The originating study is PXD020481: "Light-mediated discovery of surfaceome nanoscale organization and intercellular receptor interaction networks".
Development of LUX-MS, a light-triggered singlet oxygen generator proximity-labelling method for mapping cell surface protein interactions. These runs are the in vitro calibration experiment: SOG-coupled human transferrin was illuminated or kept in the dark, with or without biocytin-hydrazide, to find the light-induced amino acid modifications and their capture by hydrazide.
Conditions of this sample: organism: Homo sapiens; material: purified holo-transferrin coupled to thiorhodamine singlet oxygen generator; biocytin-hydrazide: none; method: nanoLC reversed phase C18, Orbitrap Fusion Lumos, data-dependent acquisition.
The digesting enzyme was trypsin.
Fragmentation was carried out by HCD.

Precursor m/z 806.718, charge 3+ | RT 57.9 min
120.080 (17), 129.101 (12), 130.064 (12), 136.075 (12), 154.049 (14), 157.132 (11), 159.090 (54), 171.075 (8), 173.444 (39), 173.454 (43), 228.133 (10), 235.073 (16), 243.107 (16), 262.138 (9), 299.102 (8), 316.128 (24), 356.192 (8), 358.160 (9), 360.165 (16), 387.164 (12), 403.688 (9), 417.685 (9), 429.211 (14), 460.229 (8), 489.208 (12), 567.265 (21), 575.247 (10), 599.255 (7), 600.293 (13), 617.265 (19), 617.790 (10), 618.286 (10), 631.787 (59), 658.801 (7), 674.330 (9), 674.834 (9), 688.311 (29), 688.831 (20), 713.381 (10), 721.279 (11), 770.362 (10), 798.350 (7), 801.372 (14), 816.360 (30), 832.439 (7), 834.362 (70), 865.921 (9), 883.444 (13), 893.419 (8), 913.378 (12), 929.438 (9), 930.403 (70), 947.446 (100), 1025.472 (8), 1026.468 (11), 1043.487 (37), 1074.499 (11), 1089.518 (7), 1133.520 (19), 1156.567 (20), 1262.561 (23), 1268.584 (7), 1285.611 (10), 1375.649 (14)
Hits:
1. SM[Oxidation]GGKEDLIWELLNQAQEHFG [very high, 99%]
PTMs: oxidation on M2
Chemical formula: C106H160N28O35S
Monoisotopic mass: 2417.1322 Da
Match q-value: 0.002
Source protein: Serotransferrin (TF, P02787)
Organism: Homo sapiens
Peptide ends: one end was not made by the enzyme
Order not fixed by the main ion series: S1-M2, G3-D7, H19-G21
Annotated peaks: imm(F) at 120.080; imm(W) at 159.090; b(2)-64 at 171.075; int(LN) at 228.133; b(2) at 235.073; int(NQ) at 243.107; int(WE) at 316.128; int(LNQ) at 356.192; int(EDL) at 358.160; y(3) at 360.165; b(8)(2+) at 417.685; int(IWE) at 429.211; y(4) at 489.208; b(10)(2+) at 567.265; y(5)-18 at 599.255; y(5) at 617.265; b(11)(2+) at 631.787; b(7) at 721.279; b(8)-64 at 770.362; y(7)-18 at 798.350; y(7) at 816.360; b(8) at 834.362; b(15)(2+) at 865.921; b(9)-64 at 883.444; y(8)-17 at 913.378; b(9)-18 at 929.438; y(8) at 930.403; b(9) at 947.446; y(9)-18 at 1025.472; y(9)-17 at 1026.468; y(9) at 1043.487; b(19)-18(2+) at 1089.518; b(10) at 1133.520; y(10) at 1156.567; b(11) at 1262.561; y(11)-17 at 1268.584; y(11) at 1285.611; b(12) at 1375.649